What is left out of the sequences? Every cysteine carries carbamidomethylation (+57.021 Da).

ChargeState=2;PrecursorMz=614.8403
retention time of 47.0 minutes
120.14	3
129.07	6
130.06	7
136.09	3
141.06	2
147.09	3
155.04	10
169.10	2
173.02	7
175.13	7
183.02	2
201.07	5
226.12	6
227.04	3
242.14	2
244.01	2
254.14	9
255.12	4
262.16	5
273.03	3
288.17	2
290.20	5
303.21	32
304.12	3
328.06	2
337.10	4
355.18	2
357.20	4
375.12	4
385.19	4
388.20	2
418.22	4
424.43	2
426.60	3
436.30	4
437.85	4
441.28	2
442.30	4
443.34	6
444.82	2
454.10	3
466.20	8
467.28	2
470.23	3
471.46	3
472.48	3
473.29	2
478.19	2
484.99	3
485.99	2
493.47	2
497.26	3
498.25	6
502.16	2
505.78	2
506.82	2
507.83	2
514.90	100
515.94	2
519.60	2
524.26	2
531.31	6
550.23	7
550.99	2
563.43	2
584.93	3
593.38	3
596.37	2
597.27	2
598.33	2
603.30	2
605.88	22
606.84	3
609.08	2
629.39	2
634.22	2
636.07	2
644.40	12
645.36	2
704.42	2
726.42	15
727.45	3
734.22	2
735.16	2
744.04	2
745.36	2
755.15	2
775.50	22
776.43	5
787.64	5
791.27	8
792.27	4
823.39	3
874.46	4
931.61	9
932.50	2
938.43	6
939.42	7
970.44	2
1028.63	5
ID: EAPGVMLIDKR, very strong
PTMs: none
Molecular formula: C53H93N15O16S
Theoretical neutral mass: 1227.6645 Da
Error: +1.2 ppm
Matched intensity: 50%
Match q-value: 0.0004
Protein match: Aspartate-semialdehyde dehydrogenase (asd, A0A7Y7QS36)
Residues: 267-277
Matched peaks:
173.02 a2
175.13 y1
183.02 b2-H2O
201.07 b2
303.21 y2
337.10 b4-H2O
355.18 b4
418.22 y3
436.30 b5-H2O
466.20 y8^2+
514.90 y9^2+
531.31 y4
605.88 p-H2O^2+
644.40 y5
645.36 y5 13C
775.50 y6
776.43 y6 13C
874.46 y7
931.61 y8
932.50 y8 13C
1028.63 y9

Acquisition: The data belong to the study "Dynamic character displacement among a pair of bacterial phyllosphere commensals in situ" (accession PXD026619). The study covers Rhizobium sp. Leaf68 and Sphingomonas sp. Leaf257. Protein digestion was performed with trypsin. Which instrument and fragmentation? Orbitrap Fusion and HCD. Low-resolution MS/MS; allow 0.5 m/z on fragment masses.